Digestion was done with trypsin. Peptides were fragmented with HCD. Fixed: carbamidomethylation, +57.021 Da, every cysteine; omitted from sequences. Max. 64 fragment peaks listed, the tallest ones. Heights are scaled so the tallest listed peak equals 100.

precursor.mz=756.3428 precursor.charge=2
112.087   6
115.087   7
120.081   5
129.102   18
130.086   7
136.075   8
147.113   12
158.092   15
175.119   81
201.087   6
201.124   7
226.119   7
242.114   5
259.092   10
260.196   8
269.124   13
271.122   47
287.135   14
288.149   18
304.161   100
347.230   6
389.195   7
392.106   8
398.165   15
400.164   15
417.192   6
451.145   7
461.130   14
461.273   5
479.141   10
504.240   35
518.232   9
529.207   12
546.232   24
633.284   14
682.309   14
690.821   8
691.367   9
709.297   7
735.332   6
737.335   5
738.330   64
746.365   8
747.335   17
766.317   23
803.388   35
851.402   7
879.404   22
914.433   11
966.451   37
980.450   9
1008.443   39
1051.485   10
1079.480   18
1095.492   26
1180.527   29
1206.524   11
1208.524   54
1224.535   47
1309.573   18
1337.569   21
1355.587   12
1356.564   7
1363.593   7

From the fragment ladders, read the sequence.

Precursor record: m/z 756.3428 | charge 2+ | neutral mass 1510.671 Da.

y series, C-terminal residue first, counted from water plus a proton (19.018):
y1 175.119: +156.101 = R
y2 304.161: +129.042 = E
y4 504.240: +200.079 = possibly A + E (order not shown)
y5 633.284: +129.044 = maybe E
y6 746.365: +113.081 = L/I
y7 803.388: +57.023 = G
y8 966.451: +163.063 = Y
y9 1095.492: +129.041 = E
y10 1224.535: +129.043 = E
Gap between the last y ion and the whole peptide (MH+): 287.14 = possibly M + R, or T + W (order not shown)

Series: b; read from: N-terminus; start: a proton (1.007):
b2 288.149: +287.142 = possibly M + R, or T + W (order not shown)
b3 417.192: +129.043 = E
b4 546.232: +129.040 = E
b5 709.297: +163.065 = Y
b6 766.317: +57.020 = G
b7 879.404: +113.087 = L/I
b8 1008.443: +129.039 = maybe E
b9 1079.480: +71.037 = A
b10 1208.524: +129.044 = E
b11 1337.569: +129.045 = E
The whole peptide (MH+ - H2O) lies 156.10 above the last b ion, matching R

Result: <287.142>EEYGL<129.039>AEER, incomplete where a mass is shown. Mass does not tell L from I, so L stands for either.

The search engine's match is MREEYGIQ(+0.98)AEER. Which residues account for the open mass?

287.142: MR, 287.142 by calculation
129.039: Q(+0.98), 129.043 by calculation
The whole peptide comes to 1510.672 Da, against 1510.671 measured.

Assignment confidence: very high
Peak assignments:
ion	m/z
y2	304.161
y1	175.119
b10	1208.524
b2-17	271.122
y10	1224.535
b8	1008.443
y8	966.451
y4	504.240
y7	803.388
a10	1180.527
y9	1095.492
b4	546.232
b6	766.317
b7	879.404
b11	1337.569
b2	288.149
b9	1079.480
a11	1309.573
precursor-18(2+)	747.335
y1-17	158.092
b3-17	400.164
y5	633.284
y2-17	287.135
y11-17(2+)	682.309
b4-17	529.207
y10-18	1206.524
a9	1051.485
int EE	259.092
a8	980.450
imm Y	136.075
y11(2+)	690.821
y6	746.365
a7	851.402
b5	709.297
a3	389.195
b3	417.192
imm R-17	112.087
int Q(+0.98)A	201.087